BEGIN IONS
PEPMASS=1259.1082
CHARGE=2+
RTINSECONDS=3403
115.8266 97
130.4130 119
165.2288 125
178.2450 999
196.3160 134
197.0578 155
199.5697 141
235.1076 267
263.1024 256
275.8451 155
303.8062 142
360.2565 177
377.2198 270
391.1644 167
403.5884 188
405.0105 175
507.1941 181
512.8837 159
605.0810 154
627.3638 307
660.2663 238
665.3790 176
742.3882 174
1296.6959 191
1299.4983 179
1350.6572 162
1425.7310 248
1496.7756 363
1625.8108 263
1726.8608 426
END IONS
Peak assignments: y3 +VMK (377.2198), y5 +HI (627.3638), y6 +D (742.3882), y11 (1296.6959), y12 +E (1425.7310), y13 +A (1496.7756), y14 +E (1625.8108), y15 +T (1726.8608), b2 +DF (263.1024), b3 +Q (391.1644), b6-H2O (660.2663), a2 (235.1076)
Best candidate: DFQEGTLTEAEAQELIDHIVMK (0.90)
Modifications: none
Monoisotopic mass: 2516.2105 Da
Error: -3.4 ppm
Intensity explained: 47%
Neutral mass: 2516.202 Da

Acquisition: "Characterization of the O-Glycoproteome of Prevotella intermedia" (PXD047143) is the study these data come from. The sample derives from Prevotella intermedia ATCC 25611 = DSM 20706. The sample: strain: ATCC 25611. Digestion protease: trypsin. Instrument for these spectra: Orbitrap Fusion Lumos.